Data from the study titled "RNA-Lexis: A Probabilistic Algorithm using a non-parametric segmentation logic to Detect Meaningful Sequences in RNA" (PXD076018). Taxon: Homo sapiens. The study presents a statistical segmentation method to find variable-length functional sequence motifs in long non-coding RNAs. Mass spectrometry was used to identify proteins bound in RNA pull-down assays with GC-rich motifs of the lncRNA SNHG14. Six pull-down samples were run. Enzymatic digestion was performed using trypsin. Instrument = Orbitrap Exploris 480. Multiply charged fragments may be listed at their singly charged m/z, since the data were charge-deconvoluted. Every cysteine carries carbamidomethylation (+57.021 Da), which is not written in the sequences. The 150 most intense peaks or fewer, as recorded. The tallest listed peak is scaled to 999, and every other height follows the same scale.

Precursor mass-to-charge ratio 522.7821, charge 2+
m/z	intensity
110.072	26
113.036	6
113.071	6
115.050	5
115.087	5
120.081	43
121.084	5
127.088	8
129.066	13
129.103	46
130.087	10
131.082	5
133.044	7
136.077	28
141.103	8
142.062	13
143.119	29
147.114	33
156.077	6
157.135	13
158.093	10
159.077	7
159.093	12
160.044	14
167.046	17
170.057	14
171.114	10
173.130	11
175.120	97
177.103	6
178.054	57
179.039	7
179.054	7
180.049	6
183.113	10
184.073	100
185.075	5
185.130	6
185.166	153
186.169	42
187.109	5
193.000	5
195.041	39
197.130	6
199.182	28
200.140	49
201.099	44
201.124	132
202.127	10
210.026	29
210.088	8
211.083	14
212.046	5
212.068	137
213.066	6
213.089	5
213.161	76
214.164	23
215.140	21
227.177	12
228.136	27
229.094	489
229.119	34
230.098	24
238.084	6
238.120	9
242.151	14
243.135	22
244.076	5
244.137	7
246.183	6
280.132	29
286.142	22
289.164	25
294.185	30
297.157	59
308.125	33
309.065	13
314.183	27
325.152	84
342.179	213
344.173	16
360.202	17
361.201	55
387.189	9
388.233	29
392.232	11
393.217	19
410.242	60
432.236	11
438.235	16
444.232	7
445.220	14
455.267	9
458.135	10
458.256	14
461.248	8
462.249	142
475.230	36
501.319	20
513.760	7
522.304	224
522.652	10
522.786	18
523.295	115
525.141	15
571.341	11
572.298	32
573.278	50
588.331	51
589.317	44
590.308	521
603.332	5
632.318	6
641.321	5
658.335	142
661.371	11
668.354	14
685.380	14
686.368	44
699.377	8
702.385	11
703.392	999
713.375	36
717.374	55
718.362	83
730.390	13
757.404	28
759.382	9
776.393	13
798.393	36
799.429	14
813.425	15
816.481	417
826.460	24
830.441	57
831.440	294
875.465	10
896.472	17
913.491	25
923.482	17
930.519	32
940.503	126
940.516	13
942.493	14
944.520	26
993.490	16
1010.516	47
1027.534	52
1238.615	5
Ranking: {"NNIIQTWR": 0.99}
Chemical formula: C46H73N15O13; Monoisotopic mass: 1043.5512 Da; Precursor mass error: -1.5 ppm; Intensity explained: 52%; Backbone bonds with an ion: 7 of 7; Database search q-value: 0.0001; Organism: Homo sapiens; Observed mass: 1043.550 Da
Annotation: 175.120: y1+; 361.201: y2+; 462.249: y3+; 590.308: y4+; 703.392: y5+; 816.481: y6+; 930.519: y7+; 229.094: b2+; 342.179: b3+; 455.267: b4+; 158.093: y1-NH3+; 344.173: y2-NH3+; 445.220: y3-NH3+; 572.298: y4-H2O+; 573.278: y4-NH3+; 685.380: y5-H2O+; 686.368: y5-NH3+; 913.491: y7-NH3+; 211.083: b2-H2O+; 212.068: b2-NH3+; 325.152: b3-NH3+; 438.235: b4-NH3+; 201.099: a2+; 314.183: a3+; 522.786: prec++; 199.182: int(II-CO); 200.140: int(NI-CO); 227.177: int(II); 228.136: int(NI); 242.151: int(IQ); 159.093: immonium W; 230.098: b2+ isotope